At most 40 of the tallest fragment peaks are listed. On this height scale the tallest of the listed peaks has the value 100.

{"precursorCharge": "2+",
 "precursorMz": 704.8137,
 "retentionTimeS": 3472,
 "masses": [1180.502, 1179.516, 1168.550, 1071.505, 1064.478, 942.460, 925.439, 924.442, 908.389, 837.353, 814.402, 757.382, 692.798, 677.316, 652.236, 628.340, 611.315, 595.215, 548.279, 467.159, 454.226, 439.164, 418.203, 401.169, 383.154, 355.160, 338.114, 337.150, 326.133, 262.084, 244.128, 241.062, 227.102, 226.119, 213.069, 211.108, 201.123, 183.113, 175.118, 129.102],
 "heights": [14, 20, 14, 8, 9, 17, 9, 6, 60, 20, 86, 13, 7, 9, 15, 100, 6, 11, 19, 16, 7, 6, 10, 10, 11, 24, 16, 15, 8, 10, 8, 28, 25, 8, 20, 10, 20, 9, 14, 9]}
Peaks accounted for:
m/z 175.118: y1 +R
m/z 418.203: y3 +NE
m/z 628.340: y5 +PL
m/z 757.382: y6 +E
m/z 814.402: y7 +G
m/z 942.460: y8 +Q
m/z 1071.505: y9 +E
m/z 1168.550: y10 +P
m/z 241.062: b2 +C(pyrocam)P
m/z 338.114: b3 +P
m/z 467.159: b4 +E
m/z 595.215: b5 +Q
m/z 652.236: b6 +G
m/z 611.315: y5-NH3
m/z 924.442: y8-H2O
m/z 925.439: y8-NH3
m/z 213.069: a2
m/z 439.164: a4
m/z 227.102: internal PE
m/z 337.150: internal PEQ-H2O
m/z 355.160: internal PEQ
m/z 454.226: internal EPLN
Proposed sequence: C(pyrocam)PPEQGEPLNER
Estimated confidence: leaning

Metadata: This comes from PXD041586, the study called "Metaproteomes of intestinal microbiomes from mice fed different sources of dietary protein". Sample conditions: strain: C57BL/6J; material: feces; treatment: 20% casein protein diet. Cleavage enzyme: trypsin. Instrument: Q Exactive HF, HCD.